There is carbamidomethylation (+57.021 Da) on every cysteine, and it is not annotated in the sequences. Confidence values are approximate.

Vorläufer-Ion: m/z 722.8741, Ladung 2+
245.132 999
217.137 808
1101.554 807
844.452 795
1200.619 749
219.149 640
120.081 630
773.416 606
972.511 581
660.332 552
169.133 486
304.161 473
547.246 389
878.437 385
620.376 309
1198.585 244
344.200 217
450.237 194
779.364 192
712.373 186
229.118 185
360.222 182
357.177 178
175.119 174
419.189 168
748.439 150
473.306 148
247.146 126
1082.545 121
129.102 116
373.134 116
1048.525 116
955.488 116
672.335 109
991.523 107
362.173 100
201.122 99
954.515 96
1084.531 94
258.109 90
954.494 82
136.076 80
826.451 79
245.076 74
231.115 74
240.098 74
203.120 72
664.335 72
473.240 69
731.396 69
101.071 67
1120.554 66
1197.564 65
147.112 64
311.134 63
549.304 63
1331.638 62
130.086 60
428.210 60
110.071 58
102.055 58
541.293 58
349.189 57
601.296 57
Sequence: LMVEQALLQDER, secure, 99%
Mods: none
Calculated monoisotopic mass: 1443.7392 Da
Precursor error: -3.8 ppm
Intensity explained: 62%
Backbone bonds with an ion: 10 of 11
Ions assigned:
245.132 999 = b2
217.137 808 = a2
1101.554 807 = y9
844.452 795 = y7
1200.619 749 = y10
219.149 640 = ?
120.081 630 = ?
773.416 606 = y6
972.511 581 = y8
660.332 552 = y5
169.133 486 = ?
304.161 473 = y2
547.246 389 = y4
878.437 385 = ?
620.376 309 = ?
1198.585 244 = ?
344.200 217 = b3
450.237 194 = ?
779.364 192 = ?
712.373 186 = ?
229.118 185 = internal VE
360.222 182 = ?
357.177 178 = internal VEQ
175.119 174 = y1
419.189 168 = y3
748.439 150 = ?
473.306 148 = ?
247.146 126 = ?
1082.545 121 = ?
129.102 116 = ?
373.134 116 = internal QDE
1048.525 116 = ?
955.488 116 = y8-17
672.335 109 = b6
991.523 107 = ?
362.173 100 = ?
201.122 99 = internal VE-28
954.515 96 = ?
1084.531 94 = y9-17
258.109 90 = internal EQ
954.494 82 = y8-18
136.076 80 = ?
826.451 79 = ?
245.076 74 = internal DE
231.115 74 = internal MV
240.098 74 = internal EQ-18
203.120 72 = internal MV-28
664.335 72 = ?
473.240 69 = b4
731.396 69 = ?
101.071 67 = Imm-Q
1120.554 66 = ?
1197.564 65 = ?
147.112 64 = ?
311.134 63 = ?
549.304 63 = ?
1331.638 62 = ?
130.086 60 = ?
428.210 60 = ?
110.071 58 = ?
102.055 58 = Imm-E
541.293 58 = ?
349.189 57 = ?
601.296 57 = b5

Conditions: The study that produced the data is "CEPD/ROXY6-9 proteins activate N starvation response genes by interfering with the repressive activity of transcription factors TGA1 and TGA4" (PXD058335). Sampled organism(s): Arabidopsis thaliana. Proteolysis was carried out with trypsin. Note that the instrument was Q Exactive HF. Peaks come from MaxQuant's processed lists, in which most multiply charged fragments are given as 1+.